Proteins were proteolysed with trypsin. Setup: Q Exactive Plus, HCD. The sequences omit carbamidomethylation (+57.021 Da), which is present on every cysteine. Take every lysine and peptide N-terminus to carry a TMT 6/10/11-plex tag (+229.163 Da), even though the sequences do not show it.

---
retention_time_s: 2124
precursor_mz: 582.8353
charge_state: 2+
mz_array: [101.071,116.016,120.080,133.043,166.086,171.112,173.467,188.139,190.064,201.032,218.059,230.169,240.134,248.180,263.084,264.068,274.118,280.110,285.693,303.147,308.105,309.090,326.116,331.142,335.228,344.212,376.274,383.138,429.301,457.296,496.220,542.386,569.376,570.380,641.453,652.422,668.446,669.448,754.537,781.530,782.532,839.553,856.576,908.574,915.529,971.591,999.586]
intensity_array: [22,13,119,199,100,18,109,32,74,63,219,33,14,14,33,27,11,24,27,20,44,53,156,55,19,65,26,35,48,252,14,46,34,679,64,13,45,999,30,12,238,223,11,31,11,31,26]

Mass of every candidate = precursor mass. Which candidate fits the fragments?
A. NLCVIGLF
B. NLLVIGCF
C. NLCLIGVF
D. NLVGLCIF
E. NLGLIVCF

NLLVIGCF, option B. b and y ions matched in the spectrum: 4 for A, 11 for B, 4 for C, 4 for D and 6 for E.

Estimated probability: 0.99
Fragment annotation: 166.09 is y1, 326.12 is y2, 383.14 is y3, 496.22 is y4, 344.21 is b1, 457.30 is b2, 570.38 is b3, 669.45 is b4, 782.53 is b5, 839.55 is b6, 999.59 is b7, 308.11 is y2-H2O, 652.42 is b4-NH3, 429.30 is a2, 542.39 is a3, 641.45 is a4, 754.54 is a5, 971.59 is a7, 171.11 is int(IG), 190.06 is int(GC-CO), 218.06 is int(GC), 331.14 is int(IGC), 120.08 is F immonium, 133.04 is C(cam) immonium, 230.17 is tag ion